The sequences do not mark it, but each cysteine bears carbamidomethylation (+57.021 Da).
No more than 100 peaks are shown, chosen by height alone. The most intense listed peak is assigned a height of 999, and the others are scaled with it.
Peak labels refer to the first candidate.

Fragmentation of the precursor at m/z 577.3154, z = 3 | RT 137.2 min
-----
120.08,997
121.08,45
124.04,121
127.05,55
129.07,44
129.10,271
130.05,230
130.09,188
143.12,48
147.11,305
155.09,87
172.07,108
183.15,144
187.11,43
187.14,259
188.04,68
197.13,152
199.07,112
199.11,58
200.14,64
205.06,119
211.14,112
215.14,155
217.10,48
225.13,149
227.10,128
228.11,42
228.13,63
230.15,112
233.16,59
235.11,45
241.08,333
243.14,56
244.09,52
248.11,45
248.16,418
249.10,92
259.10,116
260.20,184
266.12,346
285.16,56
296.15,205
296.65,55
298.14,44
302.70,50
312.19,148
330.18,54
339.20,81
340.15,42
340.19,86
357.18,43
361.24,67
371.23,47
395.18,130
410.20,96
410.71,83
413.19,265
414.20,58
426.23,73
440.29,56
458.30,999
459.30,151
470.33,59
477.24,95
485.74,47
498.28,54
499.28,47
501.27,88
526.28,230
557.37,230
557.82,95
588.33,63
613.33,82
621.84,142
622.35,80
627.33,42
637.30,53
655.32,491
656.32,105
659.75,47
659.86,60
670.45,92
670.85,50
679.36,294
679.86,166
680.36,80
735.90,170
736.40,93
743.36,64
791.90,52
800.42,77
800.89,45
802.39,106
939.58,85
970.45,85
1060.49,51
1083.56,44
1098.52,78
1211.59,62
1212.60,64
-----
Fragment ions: y1 = 147.11; y2 = 248.16; y3 = 361.24; y4 = 458.30; y5 = 557.37; y6 = 670.45; b2 = 266.12; b3 = 413.19; b4 = 526.28; b5 = 655.32; b6 = 802.39; b9 = 1060.49; y1-H2O = 129.10; y1-NH3 = 130.09; y2-H2O = 230.15; y4-H2O = 440.29; b2-H2O = 248.11; b2-NH3 = 249.10; b3-H2O = 395.18; a4 = 498.28; a5 = 627.33; internal-GN = 172.07; internal-PI-CO = 183.15; internal-IT-CO = 187.14; internal-VP = 197.13; internal-NL-CO = 200.14; internal-PI = 211.14; internal-IT = 215.14; internal-NL = 228.13; internal-FS = 235.11; internal-LE = 243.14; internal-SGN = 259.10; internal-GNL = 285.16; internal-PIT = 312.19; F immonium = 120.08; F immonium iso1 = 121.08; b3 iso1 = 414.20; y4 iso1 = 459.30; b5 iso1 = 656.32
First choice: HQFLEFSGNLVPITK (confident, 99%)
Modifications: none
Molecular formula: C81H124N20O22
Matched intensity: 58%
Backbone bonds with an ion: 11 of 14
Measured neutral mass: 1728.924 Da
Order not fixed by the main ion series: H1-Q2, S7-N9

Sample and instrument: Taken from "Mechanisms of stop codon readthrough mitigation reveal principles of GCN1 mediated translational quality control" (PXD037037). Species listed for the study: Caenorhabditis elegans and Homo sapiens. Proteolytic enzyme: trypsin. Instrument: Q Exactive HF; fragmentation: HCD.